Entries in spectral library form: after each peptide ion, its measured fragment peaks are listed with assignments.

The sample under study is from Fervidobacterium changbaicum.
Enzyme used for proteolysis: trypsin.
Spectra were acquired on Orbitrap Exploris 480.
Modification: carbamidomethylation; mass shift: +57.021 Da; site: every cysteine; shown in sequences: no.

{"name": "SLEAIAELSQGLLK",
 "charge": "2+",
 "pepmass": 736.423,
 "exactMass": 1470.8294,
 "peakList": [[120.081, 24], [129.102, 19, "y1-H2O"], [130.065, 18], [136.076, 14], [141.101, 10], [141.854, 9], [145.523, 8], [147.113, 9, "y1"], [159.092, 22], [173.092, 12], [173.128, 85, "a2"], [175.118, 12], [178.187, 8], [183.150, 11], [185.128, 10], [185.164, 50], [201.087, 16], [201.123, 68, "b2"], [213.159, 64], [226.535, 78], [226.567, 97], [254.148, 8], [258.122, 10], [260.196, 8, "y2"], [284.197, 11, "int. GLL"], [300.171, 17], [314.171, 16, "int. LEA"], [326.243, 16], [330.165, 49, "b3"], [371.208, 26], [386.205, 11, "int. LSQG"], [401.202, 40, "b4"], [412.277, 9], [430.301, 15, "y4"], [470.277, 16], [521.280, 8], [549.279, 12], [558.369, 9], [645.392, 26, "y6"], [691.174, 10], [699.386, 10], [758.476, 18, "y7"], [775.371, 88], [812.449, 16], [825.439, 9], [869.505, 11, "y8-H2O"], [887.524, 33, "y8"], [888.450, 45], [958.554, 100, "y9"], [959.516, 75], [960.501, 36], [1071.635, 27, "y10"], [1142.686, 18, "y11"], [1145.579, 52], [1224.959, 10], [1258.657, 20], [1271.717, 17, "y12"], [1272.677, 11]]}
Confidence in the match: 99%